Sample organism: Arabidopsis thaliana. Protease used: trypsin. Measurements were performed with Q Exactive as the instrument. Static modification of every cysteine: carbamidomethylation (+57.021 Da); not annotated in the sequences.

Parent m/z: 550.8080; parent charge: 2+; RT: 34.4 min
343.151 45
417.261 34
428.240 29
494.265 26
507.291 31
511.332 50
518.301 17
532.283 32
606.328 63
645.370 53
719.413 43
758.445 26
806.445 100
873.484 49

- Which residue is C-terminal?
  The residue is lysine (K).

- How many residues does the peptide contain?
  A total of 9 residues.

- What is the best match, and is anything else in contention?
  LNDLLDNRK
Estimated probability: 0.99
Other possibilities: nothing close

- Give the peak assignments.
  y3 417.261
y4 532.283
y5 645.370
y6 758.445
y7 873.484
y8^2 494.265
y7-H2O^2 428.240

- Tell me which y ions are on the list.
  y3, y4, y5, y6, y7 and y8.

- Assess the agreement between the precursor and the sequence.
  Computed m/z 550.8066, giving +2.6 ppm error.

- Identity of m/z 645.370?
  The peak at m/z 645.370 is assigned to y5, which represents the last 5 residues (LDNRK), charge 1+.

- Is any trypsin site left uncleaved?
  Cleavage was missed after R8, for a total of 1.